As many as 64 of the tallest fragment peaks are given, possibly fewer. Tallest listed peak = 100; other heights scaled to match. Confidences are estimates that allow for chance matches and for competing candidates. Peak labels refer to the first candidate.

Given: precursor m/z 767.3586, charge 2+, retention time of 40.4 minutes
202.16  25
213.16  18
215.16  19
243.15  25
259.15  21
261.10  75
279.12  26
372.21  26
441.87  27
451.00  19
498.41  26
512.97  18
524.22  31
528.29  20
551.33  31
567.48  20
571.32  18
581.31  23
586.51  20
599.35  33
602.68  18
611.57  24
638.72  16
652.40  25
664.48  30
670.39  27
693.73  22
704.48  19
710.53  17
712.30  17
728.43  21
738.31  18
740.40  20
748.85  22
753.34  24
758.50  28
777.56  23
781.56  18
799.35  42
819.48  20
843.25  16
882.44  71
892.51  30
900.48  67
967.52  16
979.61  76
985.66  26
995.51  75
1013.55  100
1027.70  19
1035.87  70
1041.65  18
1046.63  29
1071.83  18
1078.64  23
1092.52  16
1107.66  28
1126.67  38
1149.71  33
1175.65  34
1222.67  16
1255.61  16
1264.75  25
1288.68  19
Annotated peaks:
279.12 → y2
528.29 → b7
571.32 → a8
581.31 → b8-H2O
599.35 → b8
652.40 → b9-H2O
670.39 → b9
758.50 → p-H2O++
799.35 → b10
882.44 → b11-H2O
900.48 → b11
995.51 → b12-H2O
1013.55 → b12
1126.67 → b13
1255.61 → b14
Call: GPGSSAAAAETLLEEM
Confidence: 0.99
Modifications: none
Chemical formula: C63H104N16O26S
Calculated monoisotopic mass: 1532.7028 Da
Mass error: -0.1 ppm
Intensity explained: 33%
Backbone bonds with an ion: 8 of 15
Stretches of unproven order: G1-A7, E15-M16

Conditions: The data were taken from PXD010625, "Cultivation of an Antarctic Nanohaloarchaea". Sample details: run type: fraction series; organism: Candidatus Nanohaloarchaeum antarcticus with Halorubrum lacusprofundi (enrichment co-culture); material: cells (whole cell protein extract); extract: SDS-PAGE gel slice, in-gel trypsin digest; fraction: gel slice 52-95 kDa. The sample was digested using trypsin. Source instrument: Orbitrap Fusion Lumos. Fragment m/z values are accurate only to about 0.5.